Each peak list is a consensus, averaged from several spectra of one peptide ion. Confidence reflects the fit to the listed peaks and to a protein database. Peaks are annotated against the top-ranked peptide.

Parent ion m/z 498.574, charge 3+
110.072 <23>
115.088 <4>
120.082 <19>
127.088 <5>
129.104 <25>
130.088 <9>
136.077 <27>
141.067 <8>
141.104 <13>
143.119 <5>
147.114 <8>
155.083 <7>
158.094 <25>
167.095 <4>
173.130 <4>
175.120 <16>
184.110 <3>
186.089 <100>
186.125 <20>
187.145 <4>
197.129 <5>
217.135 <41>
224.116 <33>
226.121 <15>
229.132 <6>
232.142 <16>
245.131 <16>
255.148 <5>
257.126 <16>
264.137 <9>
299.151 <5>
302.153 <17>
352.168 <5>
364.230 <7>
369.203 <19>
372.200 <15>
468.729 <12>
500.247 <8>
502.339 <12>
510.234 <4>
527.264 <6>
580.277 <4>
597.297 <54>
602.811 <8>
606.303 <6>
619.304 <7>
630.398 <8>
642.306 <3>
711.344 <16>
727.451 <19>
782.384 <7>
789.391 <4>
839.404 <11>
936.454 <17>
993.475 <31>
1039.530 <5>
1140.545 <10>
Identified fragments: 110.072: imm H | 120.082: imm F | 127.088: GP-CO internal | 155.083: GP internal | 158.094: a2 | 175.120: y1 | 186.089: b2 | 217.135: PF-CO internal | 226.121: GAP internal | 229.132: a3 | 232.142: y2 | 245.131: PF internal | 257.126: b3 | 299.151: y5++ | 302.153: PFG internal | 369.203: y3 | 468.729: y9++ | 500.247: y4 | 527.264: PFGPGA internal | 580.277: y5-NH3 | 597.297: y5 | 619.304: y12++ | 711.344: y6 | 782.384: y7 | 839.404: y8 | 936.454: y9 | 993.475: y10 | 1140.545: y11
ID: [Carbamidomethyl]-AGAPFGPGANPMHGR
Conf.: 99%
Mods: carbamidomethylation on the N-terminus; Chemical formula: C64H96N22O18S; Monoisotopic mass: 1492.6994 Da; Bonds covered: 13 of 14; Source protein: Formate acetyltransferase 1 (pflB, P09373); Position in protein: 626-640; Organism: Escherichia coli; Residues the ladder does not order: A1-G2

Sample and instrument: The analysed material came from Escherichia coli. Fragmentation technique: HCD.